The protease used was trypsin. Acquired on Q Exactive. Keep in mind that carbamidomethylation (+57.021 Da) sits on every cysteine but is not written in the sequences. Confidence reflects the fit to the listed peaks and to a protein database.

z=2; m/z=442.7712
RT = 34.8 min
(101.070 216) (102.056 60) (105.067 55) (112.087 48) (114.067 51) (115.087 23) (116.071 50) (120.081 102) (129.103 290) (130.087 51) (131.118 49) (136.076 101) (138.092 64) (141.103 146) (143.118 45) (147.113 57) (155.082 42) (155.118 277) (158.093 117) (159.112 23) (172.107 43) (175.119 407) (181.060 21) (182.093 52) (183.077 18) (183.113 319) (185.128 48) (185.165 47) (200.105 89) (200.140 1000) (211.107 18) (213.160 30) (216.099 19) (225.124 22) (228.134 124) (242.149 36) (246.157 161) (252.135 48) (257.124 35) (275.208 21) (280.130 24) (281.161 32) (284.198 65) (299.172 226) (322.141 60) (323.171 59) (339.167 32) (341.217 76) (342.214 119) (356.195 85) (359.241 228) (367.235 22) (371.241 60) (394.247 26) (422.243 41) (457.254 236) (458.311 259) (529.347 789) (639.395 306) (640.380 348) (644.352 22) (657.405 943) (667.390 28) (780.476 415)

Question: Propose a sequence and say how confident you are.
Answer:
1. NLQAVIAR 99%

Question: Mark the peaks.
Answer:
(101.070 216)[imm Q] (102.056 60)[?] (105.067 55)[?] (112.087 48)[imm R-NH3] (114.067 51)[?] (115.087 23)[?] (116.071 50)[?] (120.081 102)[?] (129.103 290)[?] (130.087 51)[?] (131.118 49)[?] (136.076 101)[?] (138.092 64)[?] (141.103 146)[?] (143.118 45)[?] (147.113 57)[?] (155.082 42)[?] (155.118 277)[?] (158.093 117)[y1-NH3] (159.112 23)[?] (172.107 43)[int. QA-CO] (175.119 407)[y1] (181.060 21)[?] (182.093 52)[?] (183.077 18)[?] (183.113 319)[?] (185.128 48)[int. IA] (185.165 47)[int. VI-CO] (200.105 89)[int. QA] (200.140 1000)[a2] (211.107 18)[b2-NH3] (213.160 30)[int. VI] (216.099 19)[?] (225.124 22)[?] (228.134 124)[b2] (242.149 36)[int. LQ] (246.157 161)[y2] (252.135 48)[?] (257.124 35)[?] (275.208 21)[?] (280.130 24)[?] (281.161 32)[?] (284.198 65)[int. AVI] (299.172 226)[int. QAV] (322.141 60)[?] (323.171 59)[?] (339.167 32)[b3-NH3] (341.217 76)[?] (342.214 119)[y3-NH3] (356.195 85)[b3] (359.241 228)[y3] (367.235 22)[?] (371.241 60)[?] (394.247 26)[?] (422.243 41)[?] (457.254 236)[?] (458.311 259)[y4] (529.347 789)[y5] (639.395 306)[?] (640.380 348)[y6-NH3] (644.352 22)[?] (657.405 943)[y6] (667.390 28)[?] (780.476 415)[?]

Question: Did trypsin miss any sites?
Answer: None.

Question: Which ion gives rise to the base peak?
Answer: m/z 200.140 represents a2, namely the first 2 residues (NL), charge 1+, minus CO.

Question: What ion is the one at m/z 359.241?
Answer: The peak at m/z 359.241 comes from y3, that is, the last 3 residues (IAR), charge 1+.